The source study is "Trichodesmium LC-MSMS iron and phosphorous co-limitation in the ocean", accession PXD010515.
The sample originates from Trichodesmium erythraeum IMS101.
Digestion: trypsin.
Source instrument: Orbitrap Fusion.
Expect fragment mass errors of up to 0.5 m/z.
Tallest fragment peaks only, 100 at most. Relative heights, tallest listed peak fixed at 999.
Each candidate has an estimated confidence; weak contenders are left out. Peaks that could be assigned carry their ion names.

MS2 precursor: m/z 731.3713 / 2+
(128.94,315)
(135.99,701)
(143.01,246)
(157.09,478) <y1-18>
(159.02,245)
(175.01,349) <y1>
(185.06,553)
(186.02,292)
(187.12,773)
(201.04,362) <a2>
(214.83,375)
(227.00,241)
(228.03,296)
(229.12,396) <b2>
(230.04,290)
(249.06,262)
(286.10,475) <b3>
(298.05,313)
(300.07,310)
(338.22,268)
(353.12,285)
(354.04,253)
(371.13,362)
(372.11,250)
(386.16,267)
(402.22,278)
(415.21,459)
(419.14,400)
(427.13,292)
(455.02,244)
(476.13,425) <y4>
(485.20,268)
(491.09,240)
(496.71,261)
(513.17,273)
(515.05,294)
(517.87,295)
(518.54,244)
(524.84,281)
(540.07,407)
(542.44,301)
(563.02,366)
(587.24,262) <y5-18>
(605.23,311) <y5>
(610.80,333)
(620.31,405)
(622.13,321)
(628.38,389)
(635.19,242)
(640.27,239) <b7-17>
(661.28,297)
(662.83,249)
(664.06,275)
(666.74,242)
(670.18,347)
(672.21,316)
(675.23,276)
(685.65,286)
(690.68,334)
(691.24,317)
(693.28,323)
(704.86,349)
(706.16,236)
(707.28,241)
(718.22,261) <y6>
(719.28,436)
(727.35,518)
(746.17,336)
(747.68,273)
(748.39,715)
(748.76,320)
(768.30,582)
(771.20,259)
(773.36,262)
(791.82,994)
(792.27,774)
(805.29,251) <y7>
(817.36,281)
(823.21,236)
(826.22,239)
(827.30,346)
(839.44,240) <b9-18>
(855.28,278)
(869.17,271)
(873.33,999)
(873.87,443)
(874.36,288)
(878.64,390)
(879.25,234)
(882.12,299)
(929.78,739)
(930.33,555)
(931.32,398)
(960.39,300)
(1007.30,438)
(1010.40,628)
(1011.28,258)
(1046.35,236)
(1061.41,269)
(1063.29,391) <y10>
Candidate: VEGLGNSSIEMLGR
Estimated probability: 90%
Other candidates: none close
Modifications: none | Elemental formula: C60H104N18O22S | Intensity explained: 12% | Bond coverage: 8 of 13 | From protein: Glycosyl transferase, family 2 (Tery_0115, Q11A62) | Organism: Trichodesmium erythraeum | Precursor neutral mass: 1460.728 Da | Stretches of unproven order: V1-E2, G5-S7, M11-G13